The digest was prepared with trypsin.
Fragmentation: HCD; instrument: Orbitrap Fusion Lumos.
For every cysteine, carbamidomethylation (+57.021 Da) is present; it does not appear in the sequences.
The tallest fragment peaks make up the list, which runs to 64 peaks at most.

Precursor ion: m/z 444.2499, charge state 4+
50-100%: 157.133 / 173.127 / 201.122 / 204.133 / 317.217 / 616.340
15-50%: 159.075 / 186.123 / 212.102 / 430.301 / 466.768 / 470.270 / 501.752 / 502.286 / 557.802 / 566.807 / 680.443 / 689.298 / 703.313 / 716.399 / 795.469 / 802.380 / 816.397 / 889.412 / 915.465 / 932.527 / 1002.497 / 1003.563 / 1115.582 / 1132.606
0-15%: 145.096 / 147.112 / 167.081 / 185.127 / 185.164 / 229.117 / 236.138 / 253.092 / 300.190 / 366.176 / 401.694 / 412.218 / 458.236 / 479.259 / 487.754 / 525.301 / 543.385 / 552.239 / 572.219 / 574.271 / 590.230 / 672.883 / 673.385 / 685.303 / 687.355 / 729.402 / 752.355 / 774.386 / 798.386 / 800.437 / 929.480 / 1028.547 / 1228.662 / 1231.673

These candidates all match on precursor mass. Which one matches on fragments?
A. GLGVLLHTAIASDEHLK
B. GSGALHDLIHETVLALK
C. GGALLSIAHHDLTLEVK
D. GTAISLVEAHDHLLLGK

Final answer: D, GTAISLVEAHDHLLLGK. Matches (b and y ions) = 1 for A, 2 for B, 2 for C and 18 for D.

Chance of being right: 99%
Peak assignments: 173.127 internal-IS-CO | 204.133 y2 | 157.133 internal-AI-CO | 616.340 y11²⁺ | 201.122 internal-IS | 317.217 y3 | 212.102 b3-H2O | 502.286 y9²⁺ | 566.807 y10²⁺ | 795.469 y7 | 430.301 y4 | 716.399 y13²⁺ | 466.768 y8²⁺ | 680.443 y6 | 932.527 y8 | 557.802 y10-H2O²⁺ | 1115.582 y10-NH3 | 1132.606 y10 | 1003.563 y9 | 186.123 y2-H2O | 159.075 b2 | 147.112 y1 | 185.127 internal-AI | 543.385 y5 | 253.092 internal-HD | 229.117 internal-VE | 412.218 b5-H2O | 1231.673 y11 | 525.301 b6-H2O | 479.259 internal-DHLL | 673.385 y12²⁺ 13C | 300.190 y3-NH3 | 672.883 y12²⁺ | 366.176 internal-DHL